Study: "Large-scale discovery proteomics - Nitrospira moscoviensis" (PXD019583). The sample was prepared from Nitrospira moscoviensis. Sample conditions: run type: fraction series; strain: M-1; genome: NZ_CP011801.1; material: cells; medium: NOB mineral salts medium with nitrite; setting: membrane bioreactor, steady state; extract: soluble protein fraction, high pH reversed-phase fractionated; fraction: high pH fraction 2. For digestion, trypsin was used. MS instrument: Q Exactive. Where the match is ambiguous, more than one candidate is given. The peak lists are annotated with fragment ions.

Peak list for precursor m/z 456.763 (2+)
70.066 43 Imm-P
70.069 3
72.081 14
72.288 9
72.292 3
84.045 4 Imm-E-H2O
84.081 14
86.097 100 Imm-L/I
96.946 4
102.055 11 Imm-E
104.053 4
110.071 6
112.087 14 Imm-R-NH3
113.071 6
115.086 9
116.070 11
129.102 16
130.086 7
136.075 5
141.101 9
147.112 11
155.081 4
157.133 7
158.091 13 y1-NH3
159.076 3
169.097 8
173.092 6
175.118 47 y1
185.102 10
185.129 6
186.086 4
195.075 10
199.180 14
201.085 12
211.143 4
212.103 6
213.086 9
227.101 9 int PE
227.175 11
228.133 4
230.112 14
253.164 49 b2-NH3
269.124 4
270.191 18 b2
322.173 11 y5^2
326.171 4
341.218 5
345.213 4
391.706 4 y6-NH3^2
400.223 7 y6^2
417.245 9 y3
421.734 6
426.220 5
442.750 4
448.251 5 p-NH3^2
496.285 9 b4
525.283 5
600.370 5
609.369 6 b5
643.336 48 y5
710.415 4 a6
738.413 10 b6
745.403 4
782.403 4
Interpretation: IRPELER - 0.99
Modifications: none | Formula: C39H69N13O12 | Calculated monoisotopic mass: 911.5189 Da | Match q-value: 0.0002 | Protein match: Uncharacterized protein (NITMOv2_1725, A0A0K2GB22) | Position in protein: 395-401